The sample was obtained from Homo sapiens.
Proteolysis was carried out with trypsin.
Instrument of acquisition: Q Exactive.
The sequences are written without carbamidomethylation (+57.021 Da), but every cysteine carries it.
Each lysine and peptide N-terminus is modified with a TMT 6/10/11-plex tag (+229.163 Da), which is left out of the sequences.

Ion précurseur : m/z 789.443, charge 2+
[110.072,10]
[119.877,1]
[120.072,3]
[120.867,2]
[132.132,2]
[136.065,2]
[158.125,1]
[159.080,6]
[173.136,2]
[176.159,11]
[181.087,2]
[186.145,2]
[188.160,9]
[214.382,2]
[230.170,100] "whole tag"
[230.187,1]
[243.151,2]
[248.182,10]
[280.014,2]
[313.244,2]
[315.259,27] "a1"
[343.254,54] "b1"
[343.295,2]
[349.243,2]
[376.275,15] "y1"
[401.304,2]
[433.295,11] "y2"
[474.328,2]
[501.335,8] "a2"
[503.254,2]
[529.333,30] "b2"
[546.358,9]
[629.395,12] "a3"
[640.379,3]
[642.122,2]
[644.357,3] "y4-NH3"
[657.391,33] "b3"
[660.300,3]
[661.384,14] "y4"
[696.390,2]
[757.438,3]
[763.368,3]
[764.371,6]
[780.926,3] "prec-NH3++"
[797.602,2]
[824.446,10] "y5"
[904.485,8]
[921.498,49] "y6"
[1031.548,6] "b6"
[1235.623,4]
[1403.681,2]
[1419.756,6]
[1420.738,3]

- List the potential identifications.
  LWQPYNNGK (prob. 99%)